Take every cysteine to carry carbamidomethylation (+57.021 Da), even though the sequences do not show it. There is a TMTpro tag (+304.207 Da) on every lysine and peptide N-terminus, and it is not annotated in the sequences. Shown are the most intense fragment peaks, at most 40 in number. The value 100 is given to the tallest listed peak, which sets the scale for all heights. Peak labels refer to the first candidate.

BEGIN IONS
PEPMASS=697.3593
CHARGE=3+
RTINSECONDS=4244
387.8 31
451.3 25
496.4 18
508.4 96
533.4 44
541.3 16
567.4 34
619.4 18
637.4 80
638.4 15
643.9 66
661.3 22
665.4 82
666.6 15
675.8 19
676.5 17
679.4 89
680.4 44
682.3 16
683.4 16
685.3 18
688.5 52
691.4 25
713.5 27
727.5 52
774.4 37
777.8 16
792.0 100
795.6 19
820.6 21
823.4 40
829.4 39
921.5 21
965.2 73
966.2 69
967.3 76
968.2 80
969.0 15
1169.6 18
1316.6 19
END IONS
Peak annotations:
451.3	y1 +K
508.4	y2 +G
637.4	y3 +E
774.4	y4 +H
387.8	y4^2
921.5	y5 +F
541.3	y6^2 +C
685.3	y8^2 +TW
533.4	y10^3 +TQ
823.4	b5
1169.6	b7 +WC
1316.6	b8 +F
727.5	b9^2 +H
792.0	b10^2 +E
820.6	b11^2 +G
619.4	y3-H2O
496.4	b6-H2O^2
691.4	precursor-H2O^3
638.4	y3+i
Peptide call: STTQTWCFHEGK - 99%
Matched intensity: 44%; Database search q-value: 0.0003; Neutral mass: 2089.056 Da; Residues the ladder does not order: S1-T2, T3-Q4

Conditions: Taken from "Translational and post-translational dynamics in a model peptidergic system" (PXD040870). The sample comes from Rattus norvegicus. Proteome and phosphoproteome of rat supraoptic nucleus (neuronal cell bodies) and neurointermediate lobe (axonal terminals) were compared between control rats and rats water-deprived for 48 hours. Samples were TMTpro 16-plex labelled, pooled and fractionated by high pH reversed-phase chromatography before LC-MS/MS. Conditions of this sample: strain: Sprague Dawley; material: supraoptic nucleus (neuronal cell bodies); group: treatments mixed within TMT plex: control and 48 h water deprivation; fraction: 12. Enzyme used for proteolysis: trypsin. The mass spectrometer used was Orbitrap Fusion Lumos, with CID as the fragmentation method. Expect fragment mass errors of up to 0.5 m/z.